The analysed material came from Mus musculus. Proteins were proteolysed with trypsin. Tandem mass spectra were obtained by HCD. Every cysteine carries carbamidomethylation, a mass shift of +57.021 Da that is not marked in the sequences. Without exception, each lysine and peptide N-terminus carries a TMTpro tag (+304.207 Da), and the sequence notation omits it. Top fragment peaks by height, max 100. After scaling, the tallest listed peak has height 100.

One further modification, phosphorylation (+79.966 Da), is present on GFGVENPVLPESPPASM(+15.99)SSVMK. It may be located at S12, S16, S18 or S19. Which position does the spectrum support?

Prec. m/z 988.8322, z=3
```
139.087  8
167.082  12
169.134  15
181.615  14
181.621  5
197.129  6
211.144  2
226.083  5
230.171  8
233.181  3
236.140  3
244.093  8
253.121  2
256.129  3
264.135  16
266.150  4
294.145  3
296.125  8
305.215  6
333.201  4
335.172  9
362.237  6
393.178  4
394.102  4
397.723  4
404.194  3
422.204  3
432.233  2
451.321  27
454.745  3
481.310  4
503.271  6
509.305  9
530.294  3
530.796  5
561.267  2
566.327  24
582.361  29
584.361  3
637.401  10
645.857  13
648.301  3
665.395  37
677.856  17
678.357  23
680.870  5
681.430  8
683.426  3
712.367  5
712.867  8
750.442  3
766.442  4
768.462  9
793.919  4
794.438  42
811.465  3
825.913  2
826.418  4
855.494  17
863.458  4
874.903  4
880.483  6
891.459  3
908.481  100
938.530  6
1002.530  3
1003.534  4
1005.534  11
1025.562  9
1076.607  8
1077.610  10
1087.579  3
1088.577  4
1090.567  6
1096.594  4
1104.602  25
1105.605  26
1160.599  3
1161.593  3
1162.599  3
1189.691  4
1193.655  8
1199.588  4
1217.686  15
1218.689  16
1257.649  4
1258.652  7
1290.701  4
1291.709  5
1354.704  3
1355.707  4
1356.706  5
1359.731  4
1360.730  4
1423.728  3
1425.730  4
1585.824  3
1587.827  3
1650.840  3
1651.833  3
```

Answer: S12 (GFGVENPVLPES(+79.97)PPASM(+15.99)SSVMK). The fragment evidence, y10++ at 677.856, y9 at 1257.649 and y10 at 1354.704, agrees with S12 but not with S16. Placement on S12 fits y10++ at 677.856, y5 at 855.494 and y9 at 1257.649; placement on S18 does not. The assignment to S12 agrees with y10++ at 677.856, y4 at 768.462 and y5 at 855.494, while the assignment to S19 does not.

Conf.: confident
Annotated peaks: 908.481 = b6; 794.438 = b5; 665.395 = b4; 582.361 = y2; 451.321 = y1; 1105.605 = b8 iso1; 1104.602 = b8; 566.327 = b3; 678.357 = y10++ iso1; 855.494 = y5; 677.856 = y10++; 1218.689 = b9 iso1; 1217.686 = b9; 169.134 = internal PV-CO; 645.857 = y10-CH4SO++; 1005.534 = b7; 1077.610 = a8 iso1; 637.401 = a4; 509.305 = b2; 768.462 = y4; 1025.562 = y7-CH4SO; 681.430 = y3; 712.867 = y11-H3PO4++ iso1; 244.093 = internal EN; 1193.655 = y9-CH4SO; 1076.607 = a8; 305.215 = cleaved tag; 938.530 = y6-CH4SO; 362.237 = b1; 197.129 = internal PV; 880.483 = a6; 1291.709 = y10-CH4SO iso1; 712.367 = y11-H3PO4++; 226.083 = internal EN-H2O; 1356.706 = y10 iso2; 1355.707 = y10 iso1; 1096.594 = y8-CH4SO; 394.102 = internal PES(+79.97); 1257.649 = y9; 1290.701 = y10-CH4SO; 1189.691 = a9; 266.150 = internal PPA; 766.442 = a5; 481.310 = a2; 891.459 = b6-NH3; 1162.599 = y8 iso2; 1354.704 = y10; 1161.593 = y8 iso1; 256.129 = internal PAS; 1423.728 = y11-H3PO4; 1002.530 = y6; 1087.579 = b8-NH3; 1160.599 = y8; 211.144 = internal LP